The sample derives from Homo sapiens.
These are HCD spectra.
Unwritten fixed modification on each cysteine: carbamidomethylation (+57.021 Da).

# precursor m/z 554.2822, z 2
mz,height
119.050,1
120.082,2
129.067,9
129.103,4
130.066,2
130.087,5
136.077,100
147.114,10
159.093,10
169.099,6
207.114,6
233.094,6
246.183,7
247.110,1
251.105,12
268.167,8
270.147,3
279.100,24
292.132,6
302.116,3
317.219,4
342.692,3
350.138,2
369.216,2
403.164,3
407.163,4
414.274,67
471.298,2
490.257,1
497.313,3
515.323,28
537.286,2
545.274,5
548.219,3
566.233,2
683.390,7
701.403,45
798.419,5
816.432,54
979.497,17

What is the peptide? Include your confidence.
* GAYDWTPAVK (99%)

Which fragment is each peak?
129.067 -> b2+, 129.103 -> y1-H2O+, 130.087 -> y1-NH3+, 136.077 -> Imm-Y, 147.114 -> y1+, 159.093 -> Imm-W, 169.099 -> PA internal, 246.183 -> y2+, 251.105 -> YD-CO internal, 268.167 -> PAV internal, 270.147 -> TPA internal, 279.100 -> YD internal, 292.132 -> b3+, 302.116 -> DW internal, 317.219 -> y3+, 342.692 -> y6-NH3++, 350.138 -> AYD internal, 369.216 -> TPAV internal, 403.164 -> DWT internal, 407.163 -> b4+, 414.274 -> y4+, 497.313 -> y5-H2O+, 515.323 -> y5+, 545.274 -> p-H2O++, 566.233 -> YDWT internal, 683.390 -> y6-H2O+, 701.403 -> y6+, 798.419 -> y7-H2O+, 816.432 -> y7+, 979.497 -> y8+

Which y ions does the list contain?
y1, y2, y3, y4, y5, y6, y7 and y8.

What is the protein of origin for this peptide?
Indolethylamine N-methyltransferase (INMT, O95050), residues 103 to 112.

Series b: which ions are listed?
b2, b3 and b4.